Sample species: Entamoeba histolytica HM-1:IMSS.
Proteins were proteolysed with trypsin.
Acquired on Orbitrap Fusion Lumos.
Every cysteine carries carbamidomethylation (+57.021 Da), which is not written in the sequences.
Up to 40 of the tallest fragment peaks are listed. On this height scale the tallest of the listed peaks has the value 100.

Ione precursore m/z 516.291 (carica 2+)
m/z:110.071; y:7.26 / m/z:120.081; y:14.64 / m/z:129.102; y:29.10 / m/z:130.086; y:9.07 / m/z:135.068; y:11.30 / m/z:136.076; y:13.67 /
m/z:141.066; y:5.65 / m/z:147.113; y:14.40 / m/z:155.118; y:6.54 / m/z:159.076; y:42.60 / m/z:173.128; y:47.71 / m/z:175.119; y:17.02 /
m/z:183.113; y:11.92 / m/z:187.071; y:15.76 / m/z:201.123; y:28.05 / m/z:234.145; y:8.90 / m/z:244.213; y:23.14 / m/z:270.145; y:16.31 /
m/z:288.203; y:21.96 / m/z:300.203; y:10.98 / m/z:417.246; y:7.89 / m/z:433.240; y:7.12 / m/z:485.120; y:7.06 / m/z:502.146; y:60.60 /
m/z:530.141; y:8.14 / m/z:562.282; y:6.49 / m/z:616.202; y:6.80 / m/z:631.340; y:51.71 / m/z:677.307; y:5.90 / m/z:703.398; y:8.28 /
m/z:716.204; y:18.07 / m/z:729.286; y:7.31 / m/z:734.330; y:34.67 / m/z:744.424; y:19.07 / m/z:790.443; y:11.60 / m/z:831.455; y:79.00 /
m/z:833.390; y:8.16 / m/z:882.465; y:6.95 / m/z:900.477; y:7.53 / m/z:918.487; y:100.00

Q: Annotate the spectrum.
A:
mz,ion
173.128,a2
175.119,y1
183.113,b2-H2O
201.123,b2
270.145,b3-H2O
288.203,y2
417.246,y3
631.340,y5
744.424,y6
831.455,y7
900.477,y8-H2O
918.487,y8

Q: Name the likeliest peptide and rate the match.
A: ISSLDVELR
Confidence: 99%

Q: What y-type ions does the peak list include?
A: y1, y2, y3, y5, y6, y7 and y8.

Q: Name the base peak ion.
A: m/z 918.487 is assigned as y8, that is, the last 8 residues (SSLDVELR), charge 1+.

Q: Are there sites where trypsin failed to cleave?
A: No.